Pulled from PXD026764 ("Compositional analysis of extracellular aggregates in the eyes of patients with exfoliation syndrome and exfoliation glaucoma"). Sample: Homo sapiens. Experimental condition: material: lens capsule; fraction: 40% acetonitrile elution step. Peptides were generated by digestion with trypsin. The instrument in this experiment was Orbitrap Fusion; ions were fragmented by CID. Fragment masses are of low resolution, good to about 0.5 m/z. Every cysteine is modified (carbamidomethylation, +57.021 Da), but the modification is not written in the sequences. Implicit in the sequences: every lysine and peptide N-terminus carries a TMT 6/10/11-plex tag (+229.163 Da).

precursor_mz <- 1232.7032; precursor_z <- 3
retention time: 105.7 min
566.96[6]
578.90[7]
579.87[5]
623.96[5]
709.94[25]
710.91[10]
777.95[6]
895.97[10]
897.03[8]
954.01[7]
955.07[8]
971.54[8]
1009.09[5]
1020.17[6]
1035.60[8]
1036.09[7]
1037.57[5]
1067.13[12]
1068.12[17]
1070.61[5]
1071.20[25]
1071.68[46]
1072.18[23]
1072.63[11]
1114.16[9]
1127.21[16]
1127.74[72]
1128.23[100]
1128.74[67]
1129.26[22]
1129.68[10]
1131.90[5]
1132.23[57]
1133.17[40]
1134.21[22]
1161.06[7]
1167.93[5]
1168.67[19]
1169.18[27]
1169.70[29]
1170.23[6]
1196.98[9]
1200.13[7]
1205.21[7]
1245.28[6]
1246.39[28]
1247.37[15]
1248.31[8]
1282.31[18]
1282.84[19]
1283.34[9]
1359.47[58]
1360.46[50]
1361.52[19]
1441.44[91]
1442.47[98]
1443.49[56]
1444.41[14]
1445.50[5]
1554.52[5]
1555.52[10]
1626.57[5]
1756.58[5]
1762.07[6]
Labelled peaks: b15^2+ = 971.54, b7 = 1020.17, b16^2+ = 1036.09, b17^2+ = 1071.68, y10-H2O = 1114.16, b18^2+ = 1128.23, y10 = 1132.23, y10 13C = 1133.17, y21^2+ = 1169.18, y11 = 1245.28, b9 = 1246.39, b9 13C = 1247.37, b21^2+ = 1282.84, b10 = 1359.47, b10 13C = 1360.46, y13 = 1441.44, y13 13C = 1442.47, y14 = 1554.52
Candidates: {"LLHALQDLILPEN(deam)QLEALPVLPSGIEFLDVR": "55%", "LLHALQDLILPENQ(deam)LEALPVLPSGIEFLDVR": "15%", "LLHALQ(deam)DLILPENQLEALPVLPSGIEFLDVR": "5%", "other": "25%"}
Observed mass: 3695.088 Da